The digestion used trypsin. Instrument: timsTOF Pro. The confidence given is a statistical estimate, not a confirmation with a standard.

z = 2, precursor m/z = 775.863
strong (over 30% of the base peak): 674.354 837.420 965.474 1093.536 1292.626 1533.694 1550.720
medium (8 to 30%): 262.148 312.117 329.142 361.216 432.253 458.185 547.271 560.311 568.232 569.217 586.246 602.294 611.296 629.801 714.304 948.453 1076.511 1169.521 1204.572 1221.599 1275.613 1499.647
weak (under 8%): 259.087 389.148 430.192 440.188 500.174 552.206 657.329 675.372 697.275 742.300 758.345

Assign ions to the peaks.
y2 (262.148) | y3 (361.216) | y4 (432.253) | y5 (560.311) | y6 (674.354) | y7 (837.420) | y8 (965.474) | y9 (1093.536) | y9++ (547.271) | y10 (1221.599) | y10++ (611.296) | y11 (1292.626) | b2 (259.087) | b4 (458.185) | b5 (586.246) | b6 (714.304) | y6-NH3 (657.329) | y8-NH3 (948.453) | y9-NH3 (1076.511) | y10-NH3 (1204.572) | y10-H2O++ (602.294) | y11-NH3 (1275.613) | b3-H2O (312.117) | b5-H2O (568.232) | b5-NH3 (569.217) | b6-NH3 (697.275) | a4 (430.192) | EAQ internal (329.142)

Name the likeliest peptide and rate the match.
EEAQQQYNQAVSR (prob. 0.99)

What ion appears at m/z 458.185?
m/z 458.185 is identified as b4, representing the first 4 residues (EEAQ), charge 1+.

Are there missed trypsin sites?
No.

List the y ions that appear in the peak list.
y2, y3, y4, y5, y6, y7, y8, y9, y10 and y11.

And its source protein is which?
Inter-alpha-trypsin inhibitor heavy chain H3-like (LOC113055482, A0A6P6KZC9, Carassius auratus), residues 96 to 108; number of other genes with the same peptide: 52.